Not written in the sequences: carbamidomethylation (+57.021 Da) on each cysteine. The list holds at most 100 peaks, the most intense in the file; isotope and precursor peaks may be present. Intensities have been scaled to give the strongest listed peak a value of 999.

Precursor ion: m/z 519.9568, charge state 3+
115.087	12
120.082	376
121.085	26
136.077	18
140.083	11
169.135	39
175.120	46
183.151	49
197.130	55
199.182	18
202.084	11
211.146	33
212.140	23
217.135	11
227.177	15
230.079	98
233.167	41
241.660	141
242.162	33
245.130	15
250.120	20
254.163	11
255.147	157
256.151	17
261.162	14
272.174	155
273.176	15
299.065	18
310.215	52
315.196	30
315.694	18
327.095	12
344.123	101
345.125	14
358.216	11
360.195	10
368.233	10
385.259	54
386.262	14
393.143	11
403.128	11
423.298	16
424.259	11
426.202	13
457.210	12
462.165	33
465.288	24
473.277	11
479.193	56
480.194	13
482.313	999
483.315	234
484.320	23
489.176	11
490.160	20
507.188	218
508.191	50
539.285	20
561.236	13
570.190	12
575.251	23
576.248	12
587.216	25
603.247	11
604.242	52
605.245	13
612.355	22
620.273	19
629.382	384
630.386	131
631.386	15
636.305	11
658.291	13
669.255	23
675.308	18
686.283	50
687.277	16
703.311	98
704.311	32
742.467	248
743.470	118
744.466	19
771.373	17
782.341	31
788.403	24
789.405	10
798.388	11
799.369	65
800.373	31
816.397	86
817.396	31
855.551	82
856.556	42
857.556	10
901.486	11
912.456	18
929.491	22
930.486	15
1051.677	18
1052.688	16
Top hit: NDNYPVILFPLPR (0.99)
Molecular formula: C74H112N18O19 | Calculated mass: 1556.8351 Da | Mass error: +8.6 ppm | Matched intensity: 92% | Bond coverage: 11 of 12 | Protein: Protocadherin alpha-C1 (PCDHAC1, Q9H158) | Location: 549-561 | Taxon: Homo sapiens | Residues whose order the peaks leave open: N1-D2
Fragment ions:
y4	482.313
y5	629.382
imm F	120.082
y6	742.467
y4 13C	483.315
b4	507.188
y2-NH3	255.147
y2	272.174
y4++	241.660
y5 13C	630.386
y6 13C	743.470
b3	344.123
b2	230.079
b6	703.311
b7	816.397
y7	855.551
b7-NH3	799.369
a4	479.193
internal PV	197.130
y3	385.259
b5	604.242
internal PVI	310.215
b6-NH3	686.283
b4 13C	508.191
internal PL-CO	183.151
y1	175.120
y7 13C	856.556
internal LF-CO	233.167
internal PV-CO	169.135
internal PL	211.146
y4++ 13C	242.162
b6 13C	704.311
b7 13C	817.396
b7-NH3 13C	800.373
y5++	315.196
imm F 13C	121.085
b5-NH3	587.216
y4-NH3	465.288
a7	788.403
y4 13C2	484.320
y5-NH3	612.355
b4-NH3	490.160
imm Y	136.077
internal IL-CO	199.182
y5++ 13C	315.694
b8-NH3	912.456
y9	1051.677
y2-NH3 13C	256.151
y9 13C	1052.688
internal PVIL	423.298
y2 13C	273.176
internal FP	245.130
y5 13C2	631.386
internal IL	227.177
b3 13C	345.125
internal LF	261.162
y3 13C	386.262
b5 13C	605.245
a4 13C	480.194
b3-NH3	327.095
a5	576.248
a2	202.084
b7-H2O	798.388
internal DNY	393.143
internal LFP	358.216
internal YPVI	473.277
y2-H2O	254.163
b4-H2O	489.176
internal FP-CO	217.135
y7 13C2	857.556
internal YPV	360.195
y3-NH3	368.233
a7 13C	789.405

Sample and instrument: Origin (species): Homo sapiens. Enzyme: trypsin. Dissociation method: HCD.